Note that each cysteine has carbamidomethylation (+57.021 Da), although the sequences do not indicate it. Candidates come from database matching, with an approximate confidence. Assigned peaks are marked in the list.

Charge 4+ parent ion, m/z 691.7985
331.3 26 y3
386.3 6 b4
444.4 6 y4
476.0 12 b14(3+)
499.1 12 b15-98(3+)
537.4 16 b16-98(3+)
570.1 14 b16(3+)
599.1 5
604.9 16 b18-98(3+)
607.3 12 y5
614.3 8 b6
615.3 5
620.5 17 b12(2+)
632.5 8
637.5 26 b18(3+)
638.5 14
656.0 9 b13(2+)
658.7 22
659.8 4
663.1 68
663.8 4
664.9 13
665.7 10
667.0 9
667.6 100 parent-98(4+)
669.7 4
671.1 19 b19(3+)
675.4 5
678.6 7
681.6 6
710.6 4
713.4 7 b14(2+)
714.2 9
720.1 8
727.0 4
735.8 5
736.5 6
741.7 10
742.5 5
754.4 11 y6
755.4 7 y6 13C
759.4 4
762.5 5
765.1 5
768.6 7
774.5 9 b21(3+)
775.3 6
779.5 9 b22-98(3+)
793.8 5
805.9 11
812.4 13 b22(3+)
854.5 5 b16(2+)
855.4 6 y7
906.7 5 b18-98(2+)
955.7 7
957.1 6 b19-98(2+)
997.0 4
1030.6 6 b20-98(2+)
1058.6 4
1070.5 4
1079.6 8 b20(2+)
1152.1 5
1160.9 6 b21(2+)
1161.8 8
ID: RGGDVESGKSEHADS[Phospho]DSDTFYIPSK
Confidence in the match: 65%
Runners-up: RGGDVESGKSEHADSDS[Phospho]DTFYIPSK, probability 30%
These differ only in where the modification sits.
Precursor neutral mass: 2763.165 Da

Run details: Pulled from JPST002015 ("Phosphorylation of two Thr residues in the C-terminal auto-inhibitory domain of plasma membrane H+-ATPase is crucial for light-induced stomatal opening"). Source species: Arabidopsis thaliana. The study asks how blue light activates the plasma membrane H+-ATPase in Arabidopsis guard cells. Guard cell protoplasts pre-illuminated with red light were given a blue light pulse and sampled before and at timepoints after the pulse for phosphoproteome analysis. Site-directed mutants of AHA1 phosphosites were used to test function. Sample details: material: guard cell protoplasts; extract: phosphopeptides (HAMMOC enrichment). Digest: trypsin. The measurements were made on LTQ Orbitrap. MS2 resolution: low (0.5 m/z tolerance).